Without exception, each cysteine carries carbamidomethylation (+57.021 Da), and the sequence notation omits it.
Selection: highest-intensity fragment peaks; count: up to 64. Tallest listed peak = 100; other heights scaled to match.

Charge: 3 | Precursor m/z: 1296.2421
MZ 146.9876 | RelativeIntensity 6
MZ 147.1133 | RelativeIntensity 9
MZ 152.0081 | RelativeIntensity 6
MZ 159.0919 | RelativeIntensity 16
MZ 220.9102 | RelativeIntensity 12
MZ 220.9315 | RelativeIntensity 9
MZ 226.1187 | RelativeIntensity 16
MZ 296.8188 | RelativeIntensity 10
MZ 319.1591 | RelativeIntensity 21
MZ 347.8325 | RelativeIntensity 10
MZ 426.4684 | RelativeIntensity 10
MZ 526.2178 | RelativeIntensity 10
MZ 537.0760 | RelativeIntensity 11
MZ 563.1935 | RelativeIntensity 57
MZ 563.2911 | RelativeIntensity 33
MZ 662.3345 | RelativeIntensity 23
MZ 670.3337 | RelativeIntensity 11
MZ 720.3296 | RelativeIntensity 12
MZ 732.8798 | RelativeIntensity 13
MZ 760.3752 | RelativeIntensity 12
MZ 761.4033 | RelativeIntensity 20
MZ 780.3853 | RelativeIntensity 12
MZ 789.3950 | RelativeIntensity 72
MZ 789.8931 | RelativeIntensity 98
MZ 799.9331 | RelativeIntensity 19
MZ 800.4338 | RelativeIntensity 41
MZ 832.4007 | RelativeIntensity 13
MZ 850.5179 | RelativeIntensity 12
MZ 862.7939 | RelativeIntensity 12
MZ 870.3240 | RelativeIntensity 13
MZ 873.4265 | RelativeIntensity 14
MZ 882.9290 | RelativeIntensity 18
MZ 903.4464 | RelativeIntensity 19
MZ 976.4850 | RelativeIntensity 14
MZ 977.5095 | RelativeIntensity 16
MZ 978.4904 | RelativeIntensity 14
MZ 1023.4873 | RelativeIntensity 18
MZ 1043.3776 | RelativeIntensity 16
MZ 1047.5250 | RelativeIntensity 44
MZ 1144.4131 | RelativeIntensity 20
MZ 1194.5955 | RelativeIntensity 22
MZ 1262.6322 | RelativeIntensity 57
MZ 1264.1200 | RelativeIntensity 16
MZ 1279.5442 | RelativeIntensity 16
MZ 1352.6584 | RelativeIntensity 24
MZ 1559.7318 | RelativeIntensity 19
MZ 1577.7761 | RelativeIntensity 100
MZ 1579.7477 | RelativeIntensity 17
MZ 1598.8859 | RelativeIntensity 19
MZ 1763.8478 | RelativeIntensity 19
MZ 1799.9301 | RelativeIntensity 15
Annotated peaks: 147.1133 [y1] | 319.1591 [y3] | 662.3345 [y6] | 761.4033 [y7] | 976.4850 [y9] | 1047.5250 [y10] | 1194.5955 [y11] | 1352.6584 [y13] | 1577.7761 [y15] | 789.3950 [y15(2+)] | 1763.8478 [y16] | 780.3853 [y15-18(2+)] | 873.4265 [y16-18(2+)] | 159.0919 [immonium W] | 789.8931 [y15(2+) 13C]
Candidates, best first:
  (ac)-QAIDDDCNQTGQMTAGFLDWPQGTFASQVTLEGDK (confidence 90%)
Mass error: -1.4 ppm
Protein: Electron transfer flavoprotein subunit beta (ETFB, P38117)
Organism: Homo sapiens
Residues whose order the peaks leave open: Q1-D19, P21-Q22, G23-T24, S27-Q28, T30-E32, G33-D34

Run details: The specimen is from Homo sapiens. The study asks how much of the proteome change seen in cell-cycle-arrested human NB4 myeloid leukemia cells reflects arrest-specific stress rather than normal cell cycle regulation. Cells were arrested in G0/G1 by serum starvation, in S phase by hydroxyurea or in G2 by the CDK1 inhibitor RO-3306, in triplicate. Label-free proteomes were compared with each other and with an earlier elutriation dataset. The sample: strain: NB4; material: cells; medium: RPMI-1640; method: label-free nanoLC-MS/MS, Q Exactive, Top10 HCD. Enzyme: trypsin. Fragmented by HCD.